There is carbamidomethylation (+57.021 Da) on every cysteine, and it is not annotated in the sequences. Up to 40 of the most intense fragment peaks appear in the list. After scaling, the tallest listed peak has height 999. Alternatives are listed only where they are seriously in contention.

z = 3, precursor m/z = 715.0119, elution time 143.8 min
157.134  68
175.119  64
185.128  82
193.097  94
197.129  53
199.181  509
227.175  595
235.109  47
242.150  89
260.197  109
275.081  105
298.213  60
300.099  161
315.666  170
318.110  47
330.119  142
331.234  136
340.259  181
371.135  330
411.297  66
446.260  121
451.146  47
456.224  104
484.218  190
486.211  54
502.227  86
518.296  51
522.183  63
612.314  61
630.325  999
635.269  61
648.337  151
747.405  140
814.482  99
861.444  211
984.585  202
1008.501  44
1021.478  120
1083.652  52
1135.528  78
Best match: LLLAGYDDFNCNVW[+15.9949]DALK
Conf.: 90%
Other contenders: none
Elemental formula: C97H143N23O30S
Monoisotopic mass: 2142.0092 Da
Precursor mass error: +2.2 ppm
Bonds covered: 11 of 17
Protein match: Guanine nucleotide-binding protein G(I)/G(S)/G(T) subunit beta-1 (Gnb1, P62874)
Species: Mus musculus
Identified fragments: 260.197 y2, 331.234 y3, 446.260 y4, 648.337 y5, 747.405 y6, 1021.478 y8, 1135.528 y9, 227.175 b2, 340.259 b3, 411.297 b4, 861.444 b8, 1008.501 b9, 630.325 y5-H2O, 315.666 y5-H2O²⁺, 199.181 a2, 157.134 int. LA-CO, 185.128 int. LA, 242.150 int. LAG, 275.081 int. NC, 298.213 int. LLA, 318.110 int. W[+15.9949]D, 451.146 int. GYDD, 502.227 int. W[+15.9949]DAL

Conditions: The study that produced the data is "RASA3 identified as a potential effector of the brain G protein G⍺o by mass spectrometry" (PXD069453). In terms of species, the sample is from Mus musculus. Recorded for this sample: material: whole brain lysate immunoprecipitate; treatment: anti-Gαo IP, GDP; dose: 100 µM nucleotide; extract: gel plug in-gel tryptic digest. Protein cleavage by trypsin. Spectra were acquired on Q Exactive Plus.